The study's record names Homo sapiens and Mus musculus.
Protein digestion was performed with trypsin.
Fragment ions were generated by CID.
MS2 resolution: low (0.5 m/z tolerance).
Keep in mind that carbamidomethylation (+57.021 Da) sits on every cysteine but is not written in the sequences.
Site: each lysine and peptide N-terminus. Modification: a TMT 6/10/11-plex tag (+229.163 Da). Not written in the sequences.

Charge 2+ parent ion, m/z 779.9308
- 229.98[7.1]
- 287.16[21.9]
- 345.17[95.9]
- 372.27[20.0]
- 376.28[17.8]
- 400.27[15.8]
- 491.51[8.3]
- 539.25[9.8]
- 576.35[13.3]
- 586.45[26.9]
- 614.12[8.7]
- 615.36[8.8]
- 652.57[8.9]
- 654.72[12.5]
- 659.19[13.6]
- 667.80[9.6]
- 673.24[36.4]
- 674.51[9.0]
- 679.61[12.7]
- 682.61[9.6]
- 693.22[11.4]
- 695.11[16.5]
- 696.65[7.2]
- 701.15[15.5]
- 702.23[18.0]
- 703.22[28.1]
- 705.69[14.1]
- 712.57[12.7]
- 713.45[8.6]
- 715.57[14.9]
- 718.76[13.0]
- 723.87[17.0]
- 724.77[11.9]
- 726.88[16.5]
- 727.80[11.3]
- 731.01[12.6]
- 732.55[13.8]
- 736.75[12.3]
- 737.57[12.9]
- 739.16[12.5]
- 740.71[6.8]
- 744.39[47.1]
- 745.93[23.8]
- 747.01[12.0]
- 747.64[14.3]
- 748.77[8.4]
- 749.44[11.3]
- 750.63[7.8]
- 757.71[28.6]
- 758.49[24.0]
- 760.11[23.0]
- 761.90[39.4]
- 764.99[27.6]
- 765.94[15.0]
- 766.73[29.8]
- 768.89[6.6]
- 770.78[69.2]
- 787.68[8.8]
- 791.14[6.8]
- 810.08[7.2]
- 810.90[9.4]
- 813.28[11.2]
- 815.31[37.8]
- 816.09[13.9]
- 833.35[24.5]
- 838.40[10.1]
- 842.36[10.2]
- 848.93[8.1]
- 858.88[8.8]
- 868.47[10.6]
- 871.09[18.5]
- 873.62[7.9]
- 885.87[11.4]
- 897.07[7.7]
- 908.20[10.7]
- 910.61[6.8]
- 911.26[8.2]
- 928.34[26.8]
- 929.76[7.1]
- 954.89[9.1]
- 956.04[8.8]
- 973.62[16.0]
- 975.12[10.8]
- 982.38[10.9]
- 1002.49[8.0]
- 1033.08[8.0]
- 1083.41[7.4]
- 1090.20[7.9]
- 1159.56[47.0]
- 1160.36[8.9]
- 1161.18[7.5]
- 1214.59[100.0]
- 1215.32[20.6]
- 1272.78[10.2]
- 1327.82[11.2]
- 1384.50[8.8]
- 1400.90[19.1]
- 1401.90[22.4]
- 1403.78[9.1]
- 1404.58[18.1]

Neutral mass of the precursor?
The value is 1557.847 Da, the product of (m/z − 1.00728) and 2.

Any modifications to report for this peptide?
No, none.

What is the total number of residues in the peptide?
The peptide has 13 residues.

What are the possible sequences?
GIWSAALNGDLGR
ID confidence: firm, 99%

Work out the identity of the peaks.
345.17 [y3+], 815.31 [y8+], 1159.56 [y11+], 287.16 [b1+], 400.27 [b2+], 586.45 [b3+], 673.24 [b4+], 1214.59 [b10+], 1327.82 [b11+], 910.61 [b7-H2O+], 372.27 [a2+], 744.39 [y7+ or b5+], 770.78 [parent-H2O++], 1160.36 [y11+ isotope]

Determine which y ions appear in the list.
y3, y8 and y11.

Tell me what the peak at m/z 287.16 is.
The ion b1+ gives the peak at m/z 287.16; it corresponds to the first residue (G), charge 1+.

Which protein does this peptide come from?
Ankyrin repeat domain-containing protein 39 (ANKRD39, Q53RE8, Homo sapiens), residues 34 to 46 (shared; other genes: 1).